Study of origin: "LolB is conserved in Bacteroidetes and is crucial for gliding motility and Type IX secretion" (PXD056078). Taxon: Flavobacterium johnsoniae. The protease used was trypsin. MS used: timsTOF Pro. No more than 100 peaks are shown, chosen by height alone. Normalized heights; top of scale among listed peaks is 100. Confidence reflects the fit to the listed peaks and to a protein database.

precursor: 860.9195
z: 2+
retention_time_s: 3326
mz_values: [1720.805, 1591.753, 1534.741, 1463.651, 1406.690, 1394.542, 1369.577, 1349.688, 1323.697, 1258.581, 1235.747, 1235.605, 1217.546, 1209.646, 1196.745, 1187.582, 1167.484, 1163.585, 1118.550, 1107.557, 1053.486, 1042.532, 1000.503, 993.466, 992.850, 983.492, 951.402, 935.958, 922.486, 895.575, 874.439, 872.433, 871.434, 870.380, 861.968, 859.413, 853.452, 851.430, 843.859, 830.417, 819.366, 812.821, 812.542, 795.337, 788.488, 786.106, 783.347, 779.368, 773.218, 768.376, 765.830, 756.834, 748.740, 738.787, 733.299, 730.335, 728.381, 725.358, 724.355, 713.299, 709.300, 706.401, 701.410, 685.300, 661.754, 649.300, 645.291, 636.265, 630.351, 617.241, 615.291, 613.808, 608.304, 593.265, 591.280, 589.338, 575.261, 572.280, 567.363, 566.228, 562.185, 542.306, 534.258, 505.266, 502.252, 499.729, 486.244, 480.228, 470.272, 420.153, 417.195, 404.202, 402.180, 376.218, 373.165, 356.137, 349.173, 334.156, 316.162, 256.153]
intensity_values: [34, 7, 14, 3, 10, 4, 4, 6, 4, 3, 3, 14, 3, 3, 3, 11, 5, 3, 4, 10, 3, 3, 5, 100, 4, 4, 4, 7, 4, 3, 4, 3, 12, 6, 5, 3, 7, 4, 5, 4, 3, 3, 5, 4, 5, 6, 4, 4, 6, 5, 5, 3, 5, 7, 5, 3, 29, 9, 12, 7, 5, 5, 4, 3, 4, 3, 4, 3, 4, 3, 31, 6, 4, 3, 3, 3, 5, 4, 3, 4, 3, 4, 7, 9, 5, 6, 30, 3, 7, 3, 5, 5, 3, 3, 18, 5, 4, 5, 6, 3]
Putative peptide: WWIEIPFETNGSNK
Probability correct: 0.90
Competing matches: none in contention
Modifications: none | Theoretical neutral mass: 1719.8257 Da | Precursor mass error: -0.7 ppm | Explained intensity: 33% | Bond coverage: 5 of 13 | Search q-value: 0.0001 | Measured neutral mass: 1719.824 Da | Residues whose order the peaks leave open: P6-K14
Annotated peaks: 373.165 b2; 486.244 b3; 615.291 b4; 728.381 b5; 993.466 y9; 1235.605 y11; 1534.741 y13